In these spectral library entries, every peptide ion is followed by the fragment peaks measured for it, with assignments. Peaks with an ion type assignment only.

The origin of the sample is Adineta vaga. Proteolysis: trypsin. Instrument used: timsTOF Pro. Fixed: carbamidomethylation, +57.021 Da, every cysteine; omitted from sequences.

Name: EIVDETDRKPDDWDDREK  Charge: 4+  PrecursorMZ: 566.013
-----
432.256  0.073 = y3
482.212  0.108 = y7^2+
501.277  0.097 = int(TDRK)
547.285  0.226 = y4
559.265  0.079 = y13^3+
588.253  0.146 = y9^2+
602.278  0.138 = y14^3+
602.614  0.239 = y14^3+ isotope
640.618  1.000 = y15^3+
662.310  0.275 = y5
673.642  0.655 = y16^3+
730.350  0.065 = y11^2+
829.875  0.104 = y13-NH3^2+
838.392  0.163 = y13^2+
848.390  0.257 = y6
902.910  0.172 = y14^2+
951.914  0.074 = y15-NH3^2+
960.419  0.372 = y15^2+
963.411  0.167 = y7
-----
ID confidence: 0.99